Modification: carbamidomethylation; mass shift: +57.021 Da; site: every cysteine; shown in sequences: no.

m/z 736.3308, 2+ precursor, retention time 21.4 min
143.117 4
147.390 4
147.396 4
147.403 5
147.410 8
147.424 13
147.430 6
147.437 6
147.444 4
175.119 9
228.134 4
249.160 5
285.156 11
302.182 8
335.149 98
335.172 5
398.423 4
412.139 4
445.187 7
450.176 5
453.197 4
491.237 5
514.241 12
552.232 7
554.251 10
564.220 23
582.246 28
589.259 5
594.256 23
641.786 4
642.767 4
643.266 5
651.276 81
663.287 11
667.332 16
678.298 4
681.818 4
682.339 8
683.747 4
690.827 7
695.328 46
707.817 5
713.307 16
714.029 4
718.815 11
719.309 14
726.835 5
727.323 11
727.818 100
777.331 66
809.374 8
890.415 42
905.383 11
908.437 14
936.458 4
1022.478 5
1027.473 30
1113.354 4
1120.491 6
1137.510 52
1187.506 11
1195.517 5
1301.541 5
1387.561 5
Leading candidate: GINCHINVNDCR
Probability correct: 0.99
Molecular formula: C57H94N22O20S2 | Calculated mass: 1470.6456 Da | Precursor error: +1.0 ppm | Intensity explained: 80% | Backbone bonds with an ion: 11 of 11 | Measured neutral mass: 1470.647 Da
Annotated peaks: 143.117 = a2, 175.119 = y1, 228.134 = int IN, 285.156 = b3, 335.149 = y2, 412.139 = int NCH, 445.187 = b4, 450.176 = y3, 514.241 = y8 2+, 554.251 = a5, 564.220 = y4, 582.246 = b5, 594.256 = y9 2+, 642.767 = y10-NH3 2+, 643.266 = y10-NH3 2+ iso1, 651.276 = y10 2+, 663.287 = y5, 667.332 = a6, 678.298 = b6-NH3, 695.328 = b6, 707.817 = y11 2+, 727.323 = p-H2O 2+, 727.818 = p-NH3 2+, 777.331 = y6, 809.374 = b7, 890.415 = y7, 908.437 = b8, 1022.478 = b9, 1027.473 = y8, 1120.491 = b10-NH3, 1137.510 = b10, 1187.506 = y9, 1301.541 = y10

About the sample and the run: Conditions of this sample: run type: standard. Fragmentation technique: HCD. Source: synthetic peptides.